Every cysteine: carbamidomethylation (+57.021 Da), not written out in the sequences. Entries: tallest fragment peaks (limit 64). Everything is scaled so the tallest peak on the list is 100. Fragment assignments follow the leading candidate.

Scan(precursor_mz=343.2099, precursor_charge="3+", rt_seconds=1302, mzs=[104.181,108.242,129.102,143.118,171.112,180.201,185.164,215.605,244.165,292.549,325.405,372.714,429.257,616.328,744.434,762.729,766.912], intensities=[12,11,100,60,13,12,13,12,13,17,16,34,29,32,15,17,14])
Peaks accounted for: 244.165 is y(2) +PK | 616.328 is y(5) +EDK | 372.714 is y(6)²⁺ +K | 429.257 is y(7)²⁺ +L | 171.112 is b(2) +AV | 129.102 is y(1)-H2O | 143.118 is a(2)
What it could be:
* AVLKEDKPK - 99%
Modified residues: none
Elemental formula: C46H82N12O14
Precursor mass error: +0.5 ppm
Bonds covered: 4 of 8
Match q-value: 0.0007
Source protein: Uncharacterized protein (LOC112275815, A9SVQ5)
Species: Physcomitrium patens
Observed mass: 1026.608 Da
Residues whose order the peaks leave open: A1-V2, E5-K7, P8-K9

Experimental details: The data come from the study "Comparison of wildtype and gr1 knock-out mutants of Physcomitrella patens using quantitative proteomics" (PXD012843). The origin of the sample is Physcomitrium patens. Sample conditions: material: protonema; treatment: low light; mixed genotypes: wild type background (plastid roGFP2 sensor line) and gr1 knockout. Digestion: trypsin. MS/MS on Q Exactive, fragmentation by HCD.